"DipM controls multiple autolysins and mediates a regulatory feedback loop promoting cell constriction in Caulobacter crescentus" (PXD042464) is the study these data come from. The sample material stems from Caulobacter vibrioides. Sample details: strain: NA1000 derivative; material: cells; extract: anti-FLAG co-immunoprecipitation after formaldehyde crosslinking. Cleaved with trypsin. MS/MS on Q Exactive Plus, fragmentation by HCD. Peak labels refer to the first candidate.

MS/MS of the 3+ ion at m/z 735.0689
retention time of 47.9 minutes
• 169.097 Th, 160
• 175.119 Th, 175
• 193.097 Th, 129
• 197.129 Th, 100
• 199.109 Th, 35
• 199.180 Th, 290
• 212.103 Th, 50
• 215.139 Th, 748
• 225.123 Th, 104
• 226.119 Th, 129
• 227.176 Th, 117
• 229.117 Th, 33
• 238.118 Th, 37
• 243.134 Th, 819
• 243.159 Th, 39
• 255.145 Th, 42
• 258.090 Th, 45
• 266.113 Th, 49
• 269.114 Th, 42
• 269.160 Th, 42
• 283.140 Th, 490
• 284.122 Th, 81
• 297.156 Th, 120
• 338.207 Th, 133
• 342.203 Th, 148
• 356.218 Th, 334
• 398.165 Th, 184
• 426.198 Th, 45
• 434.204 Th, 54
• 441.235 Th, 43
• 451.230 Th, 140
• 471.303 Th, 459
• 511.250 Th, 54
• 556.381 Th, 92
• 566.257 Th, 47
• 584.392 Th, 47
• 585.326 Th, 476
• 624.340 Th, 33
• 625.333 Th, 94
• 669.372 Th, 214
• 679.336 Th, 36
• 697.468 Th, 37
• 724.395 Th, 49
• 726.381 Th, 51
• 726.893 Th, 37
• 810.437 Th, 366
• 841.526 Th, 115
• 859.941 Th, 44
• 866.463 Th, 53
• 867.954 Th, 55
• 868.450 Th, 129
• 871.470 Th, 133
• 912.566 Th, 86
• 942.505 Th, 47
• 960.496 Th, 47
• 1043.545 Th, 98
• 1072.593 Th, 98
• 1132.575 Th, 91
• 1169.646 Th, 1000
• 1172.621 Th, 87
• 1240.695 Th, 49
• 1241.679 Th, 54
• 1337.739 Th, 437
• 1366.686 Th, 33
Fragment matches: int(PA) (169.097); y1+ (175.119); int(II-CO) (199.180); int(NP) (212.103); a2+ (215.139); b2-H2O+ (225.123); int(II) (227.176); int(ID) (229.117); b2+ (243.134); int(PC(cam)) (258.090); int(PAN) (283.140); int(DPA) (284.122); b3-H2O+ (338.207); int(IID) (342.203); b3+ (356.218); int(DPAN) (398.165); int(PANPA) (451.230); y4+ (471.303); y5+ (584.392); y11++ (585.326); y13++ (669.372); y6+ (697.468); y16++ (810.437); y8+ (841.526); b8+ (866.463); y17++ (867.954); y9+ (912.566); y10+ (1072.593); y11+ (1169.646); y12+ (1240.695); y13+ (1337.739)
Rank 1: EIIIDPANPAPC(cam)AGSLIPAKR (very strong, 99%)
Intensity explained: 78%
Bond coverage: 14 of 20
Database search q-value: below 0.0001
Species: Caulobacter vibrioides
Order taken from the database: E1-I2, P6-N8, G14-S15, P18-K20